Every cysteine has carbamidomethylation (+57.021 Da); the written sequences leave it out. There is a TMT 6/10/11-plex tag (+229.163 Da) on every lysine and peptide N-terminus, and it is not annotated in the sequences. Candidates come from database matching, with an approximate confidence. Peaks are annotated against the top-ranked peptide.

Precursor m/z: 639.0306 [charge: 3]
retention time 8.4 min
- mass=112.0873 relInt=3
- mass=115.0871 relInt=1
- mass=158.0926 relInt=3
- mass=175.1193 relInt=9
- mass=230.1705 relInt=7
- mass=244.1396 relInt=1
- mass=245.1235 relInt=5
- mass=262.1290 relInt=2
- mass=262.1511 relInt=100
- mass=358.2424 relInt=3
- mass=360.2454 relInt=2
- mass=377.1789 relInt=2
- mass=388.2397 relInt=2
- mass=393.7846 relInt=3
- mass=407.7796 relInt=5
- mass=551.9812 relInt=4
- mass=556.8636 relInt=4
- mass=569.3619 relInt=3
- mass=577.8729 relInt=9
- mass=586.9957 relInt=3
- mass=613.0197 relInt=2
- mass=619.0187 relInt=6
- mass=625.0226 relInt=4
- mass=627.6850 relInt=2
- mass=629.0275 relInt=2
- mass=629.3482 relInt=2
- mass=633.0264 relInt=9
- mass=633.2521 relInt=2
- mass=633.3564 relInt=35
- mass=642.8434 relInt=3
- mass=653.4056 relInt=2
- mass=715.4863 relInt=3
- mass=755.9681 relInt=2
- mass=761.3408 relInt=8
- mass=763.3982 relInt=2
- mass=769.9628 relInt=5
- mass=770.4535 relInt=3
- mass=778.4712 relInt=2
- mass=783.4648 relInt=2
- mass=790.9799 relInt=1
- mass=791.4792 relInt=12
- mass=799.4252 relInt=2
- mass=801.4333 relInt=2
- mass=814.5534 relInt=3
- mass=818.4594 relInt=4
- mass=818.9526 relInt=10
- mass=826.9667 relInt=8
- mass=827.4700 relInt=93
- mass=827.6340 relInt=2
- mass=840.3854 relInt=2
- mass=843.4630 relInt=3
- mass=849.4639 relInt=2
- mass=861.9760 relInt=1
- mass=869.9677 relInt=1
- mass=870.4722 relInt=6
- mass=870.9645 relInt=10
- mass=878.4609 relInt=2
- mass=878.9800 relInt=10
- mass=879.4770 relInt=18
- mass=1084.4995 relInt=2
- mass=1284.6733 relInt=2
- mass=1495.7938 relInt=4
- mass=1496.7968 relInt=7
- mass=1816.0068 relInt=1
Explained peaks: imm(R-NH3) (112.0873), y1-NH3 (158.0926), y1 (175.1193), tag ion (230.1705), y2-H2O (244.1396), y2-NH3 (245.1235), y2 (262.1511), b2++ (358.2424), y3 (377.1789), b3++ (407.7796), b6-NH3++ (569.3619), b6++ (577.8729), p-H2O+++ (633.0264), p-NH3+++ (633.3564), b8-NH3++ (653.4056), b2 (715.4863), y7 (761.3408), b10++ (769.9628), b3 (814.5534), b11-H2O++ (818.4594), b11-NH3++ (818.9526), b11++ (827.4700), b12-H2O++ (861.9760), y10-NH3 (1084.4995)
Suggested sequence: QKVPSRPASEDSR - 0.99
Modifications: only the fixed ones | Precursor mass error: +0.6 ppm | Share of listed intensity explained: 69% | Bond coverage: 6 of 12 | Observed mass: 1914.070 Da

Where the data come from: Organism of origin: Gallus gallus. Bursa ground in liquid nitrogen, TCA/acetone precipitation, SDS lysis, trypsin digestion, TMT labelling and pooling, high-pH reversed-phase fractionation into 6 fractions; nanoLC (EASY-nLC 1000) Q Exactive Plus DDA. Sample details: strain: specific-pathogen-free chicken; material: bursa of Fabricius; fraction: 5. The sample was digested using trypsin. Instrument: Q Exactive Plus; fragmentation: HCD.